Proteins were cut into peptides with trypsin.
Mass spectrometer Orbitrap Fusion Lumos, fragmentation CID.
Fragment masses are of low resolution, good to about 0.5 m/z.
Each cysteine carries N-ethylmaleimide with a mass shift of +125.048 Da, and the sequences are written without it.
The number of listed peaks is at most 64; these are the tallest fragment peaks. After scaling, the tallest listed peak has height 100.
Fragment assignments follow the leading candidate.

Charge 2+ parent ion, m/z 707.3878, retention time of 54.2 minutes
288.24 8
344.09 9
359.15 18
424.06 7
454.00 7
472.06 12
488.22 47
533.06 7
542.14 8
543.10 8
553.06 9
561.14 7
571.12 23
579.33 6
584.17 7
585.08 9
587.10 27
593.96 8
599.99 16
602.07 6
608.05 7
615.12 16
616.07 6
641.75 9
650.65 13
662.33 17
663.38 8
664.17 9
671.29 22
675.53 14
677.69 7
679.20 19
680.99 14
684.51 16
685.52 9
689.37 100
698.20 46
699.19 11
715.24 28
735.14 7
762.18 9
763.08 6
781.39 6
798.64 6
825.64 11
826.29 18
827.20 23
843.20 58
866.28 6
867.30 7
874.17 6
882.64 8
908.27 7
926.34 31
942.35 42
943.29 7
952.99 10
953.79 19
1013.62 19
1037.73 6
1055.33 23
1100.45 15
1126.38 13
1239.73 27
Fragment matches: 288.24 -> y(2) +LR | 359.15 -> y(3) +A | 488.22 -> y(4) +E | 587.10 -> y(5) +V | 715.24 -> y(6) +Q | 843.20 -> y(7) +Q | 942.35 -> y(8) +V | 1013.62 -> y(9) +A | 1100.45 -> y(10) +S | 615.12 -> y(11)^2 +E | 650.65 -> y(12)^2 +A | 472.06 -> b(5) | 571.12 -> b(6) +V | 827.20 -> b(8) +QQ | 926.34 -> b(9) +V | 1055.33 -> b(10) +E | 1126.38 -> b(11) +A | 826.29 -> y(7)-NH3 | 454.00 -> b(5)-H2O | 553.06 -> b(6)-H2O | 908.27 -> b(9)-H2O | 698.20 -> prec-H2O^2 | 943.29 -> y(8) M+1
Best candidate: IAESAVQQVEALR
Confidence: firm, 99%
Mods: none; Elemental formula: C60H104N18O21; Precursor mass error: -0.9 ppm; Share of listed intensity explained: 50%; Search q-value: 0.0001